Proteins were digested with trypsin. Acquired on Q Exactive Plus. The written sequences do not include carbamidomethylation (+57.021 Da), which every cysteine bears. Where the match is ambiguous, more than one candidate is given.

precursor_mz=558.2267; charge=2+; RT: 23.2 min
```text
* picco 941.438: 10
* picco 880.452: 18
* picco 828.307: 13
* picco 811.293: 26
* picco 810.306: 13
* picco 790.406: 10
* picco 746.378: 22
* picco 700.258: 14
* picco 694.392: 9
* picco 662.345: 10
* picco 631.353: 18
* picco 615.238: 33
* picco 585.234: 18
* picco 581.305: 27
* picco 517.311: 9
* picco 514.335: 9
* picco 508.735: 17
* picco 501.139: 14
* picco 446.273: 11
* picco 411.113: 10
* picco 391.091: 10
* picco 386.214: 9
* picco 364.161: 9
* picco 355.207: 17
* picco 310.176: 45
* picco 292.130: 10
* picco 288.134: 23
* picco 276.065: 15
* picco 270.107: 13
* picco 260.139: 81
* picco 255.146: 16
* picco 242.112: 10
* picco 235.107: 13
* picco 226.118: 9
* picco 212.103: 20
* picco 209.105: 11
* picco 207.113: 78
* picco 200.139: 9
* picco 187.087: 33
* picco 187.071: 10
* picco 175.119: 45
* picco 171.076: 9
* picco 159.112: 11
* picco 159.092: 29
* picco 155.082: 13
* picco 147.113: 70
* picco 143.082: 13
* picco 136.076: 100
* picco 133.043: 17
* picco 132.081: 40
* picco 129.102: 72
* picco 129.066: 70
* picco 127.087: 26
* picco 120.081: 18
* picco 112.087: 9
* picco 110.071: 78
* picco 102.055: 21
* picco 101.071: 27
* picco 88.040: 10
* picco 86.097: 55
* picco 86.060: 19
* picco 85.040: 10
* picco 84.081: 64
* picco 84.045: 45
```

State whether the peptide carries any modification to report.
No, none.

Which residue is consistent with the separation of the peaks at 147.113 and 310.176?
A residue mass of 163.063, that of tyrosine (Y), matches the observed gap of 163.063.

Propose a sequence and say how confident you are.
TWQDCDYK - 0.99

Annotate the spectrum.
immonium Y 136.076
a2 260.139
y1-H2O 129.102
y1 147.113
immonium K-NH3 84.081
immonium Q-NH3 84.045
y2 310.176
immonium W 159.092
immonium Q 101.071
y6-NH3 811.293
b2 288.134
y4 585.234
immonium C(cam) 133.043
y5 700.258
y6-H2O 810.306
int DCD 391.091
immonium D 88.040

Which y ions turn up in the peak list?
y1, y2, y4 and y5.

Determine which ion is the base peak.
m/z 136.076 corresponds to immonium Y, i.e. the immonium ion of tyrosine.

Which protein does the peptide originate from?
Thiol proteinase inhibitor (A0A8C0SVC3), residues 90 to 97; the same sequence is also encoded elsewhere (other genes: 2).

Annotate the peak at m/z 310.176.
The peak at m/z 310.176 belongs to y2, i.e. the last 2 residues (YK), charge 1+.